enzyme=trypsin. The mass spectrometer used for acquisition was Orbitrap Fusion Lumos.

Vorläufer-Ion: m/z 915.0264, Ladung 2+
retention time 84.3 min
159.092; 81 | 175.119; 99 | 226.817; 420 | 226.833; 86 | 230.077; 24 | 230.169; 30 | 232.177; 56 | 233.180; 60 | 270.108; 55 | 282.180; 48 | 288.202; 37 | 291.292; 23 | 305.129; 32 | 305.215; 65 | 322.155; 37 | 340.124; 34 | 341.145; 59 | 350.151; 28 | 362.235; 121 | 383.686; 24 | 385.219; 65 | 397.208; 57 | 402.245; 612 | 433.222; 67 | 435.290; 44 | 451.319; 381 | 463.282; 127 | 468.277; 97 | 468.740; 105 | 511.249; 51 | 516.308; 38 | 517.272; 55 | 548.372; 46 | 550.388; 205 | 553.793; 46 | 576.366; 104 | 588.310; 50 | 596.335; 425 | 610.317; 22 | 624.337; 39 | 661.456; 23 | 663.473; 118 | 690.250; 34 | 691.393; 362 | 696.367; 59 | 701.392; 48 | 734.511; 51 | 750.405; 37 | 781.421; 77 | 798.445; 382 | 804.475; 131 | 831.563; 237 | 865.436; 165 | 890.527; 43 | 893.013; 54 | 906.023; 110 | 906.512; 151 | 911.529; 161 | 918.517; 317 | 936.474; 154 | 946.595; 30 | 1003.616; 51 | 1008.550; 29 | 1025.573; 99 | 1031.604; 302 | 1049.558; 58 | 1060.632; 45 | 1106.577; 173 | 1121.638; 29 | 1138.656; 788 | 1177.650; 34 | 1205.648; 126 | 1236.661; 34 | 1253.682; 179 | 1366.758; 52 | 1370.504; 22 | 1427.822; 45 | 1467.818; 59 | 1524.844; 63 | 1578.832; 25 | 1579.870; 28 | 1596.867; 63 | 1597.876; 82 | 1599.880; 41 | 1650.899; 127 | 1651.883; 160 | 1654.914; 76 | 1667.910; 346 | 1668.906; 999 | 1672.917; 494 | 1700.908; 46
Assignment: [+304.2071]-GTIDLNLPLADNLR
Confidence in the match: high
Calculated mass: 1828.0379 Da
Error: +0.2 ppm
Intensity explained: 44%
Precursor neutral mass: 1828.038 Da
Order not shown by the fragments: none
Identified fragments: y1+ = 175.119, y2+ = 288.202, y3+ = 402.245, y4+ = 517.272, y5+ = 588.310, y6+ = 701.392, y7+ = 798.445, y8+ = 911.529, y9+ = 1025.573, y10+ = 1138.656, y11+ = 1253.682, y12+ = 1366.758, y13+ = 1467.818, b1+ = 362.235, b2+ = 463.282, b3+ = 576.366, b4+ = 691.393, b5+ = 804.475, b6+ = 918.517, b7+ = 1031.604, y3-NH3+ = 385.219, y7-NH3+ = 781.421, y9-NH3+ = 1008.550, y10-NH3+ = 1121.638, y11-NH3+ = 1236.661, a2+ = 435.290, a3+ = 548.372, a6+ = 890.527, p-H2O++ = 906.023, p-NH3++ = 906.512, internal DN = 230.077, internal PLA = 282.180, internal PLAD = 397.208, internal PLADN = 511.249, internal PLADNL = 624.337, tag ion = 305.215